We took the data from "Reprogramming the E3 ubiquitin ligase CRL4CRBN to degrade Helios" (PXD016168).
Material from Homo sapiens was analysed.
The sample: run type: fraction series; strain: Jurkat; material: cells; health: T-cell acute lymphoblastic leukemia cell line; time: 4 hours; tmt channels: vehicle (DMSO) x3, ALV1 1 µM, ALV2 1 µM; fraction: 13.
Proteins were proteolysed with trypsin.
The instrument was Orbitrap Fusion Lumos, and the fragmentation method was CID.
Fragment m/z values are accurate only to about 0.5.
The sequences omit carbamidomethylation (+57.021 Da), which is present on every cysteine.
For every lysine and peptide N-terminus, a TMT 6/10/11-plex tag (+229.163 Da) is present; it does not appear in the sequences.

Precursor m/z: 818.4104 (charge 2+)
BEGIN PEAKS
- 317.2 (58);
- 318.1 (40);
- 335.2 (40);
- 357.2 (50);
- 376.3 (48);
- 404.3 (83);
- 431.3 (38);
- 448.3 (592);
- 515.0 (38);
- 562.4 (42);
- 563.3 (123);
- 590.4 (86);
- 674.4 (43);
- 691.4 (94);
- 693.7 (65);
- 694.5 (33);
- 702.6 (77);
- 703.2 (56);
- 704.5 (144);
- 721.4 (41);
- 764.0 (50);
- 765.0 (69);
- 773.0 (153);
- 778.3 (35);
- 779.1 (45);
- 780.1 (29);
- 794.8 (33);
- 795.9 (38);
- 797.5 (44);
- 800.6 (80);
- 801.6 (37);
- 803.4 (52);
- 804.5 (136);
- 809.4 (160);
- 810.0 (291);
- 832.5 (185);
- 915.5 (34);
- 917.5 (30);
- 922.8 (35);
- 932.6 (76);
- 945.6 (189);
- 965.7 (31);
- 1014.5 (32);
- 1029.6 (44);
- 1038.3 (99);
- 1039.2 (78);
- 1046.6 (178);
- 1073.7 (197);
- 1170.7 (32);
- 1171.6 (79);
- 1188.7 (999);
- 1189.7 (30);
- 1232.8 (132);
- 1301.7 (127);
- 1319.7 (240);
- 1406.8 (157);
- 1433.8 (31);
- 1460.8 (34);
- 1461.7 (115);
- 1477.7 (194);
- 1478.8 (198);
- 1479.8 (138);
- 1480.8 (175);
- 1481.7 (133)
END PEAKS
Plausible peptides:
1) SSWNQLQDLCR (99%)
Monoisotopic mass: 1634.8038 Da
Mass error: +1.5 ppm
Bond coverage: 10 of 10
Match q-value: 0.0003
Organism: Homo sapiens
Residues whose order the peaks leave open: none
Peak labels: y2 (335.2); a2 (376.3); b2 (404.3); y3-NH3 (431.3); y3 (448.3); a3 (562.4); y4 (563.3); b3 (590.4); y5-NH3 (674.4); y5 (691.4); b4 (704.5); y6 (804.5); precursor-H2O++ (809.4); b5 (832.5); y7-NH3 (915.5); y7 (932.6); b6 (945.6); y8-NH3 (1029.6); y8 (1046.6); b7 (1073.7); b8-H2O (1170.7); b8-NH3 (1171.6); b8 (1188.7); b8 M+1 (1189.7); y9 (1232.8); b9 (1301.7); y10 (1319.7); a10 (1433.8); b10 (1461.7)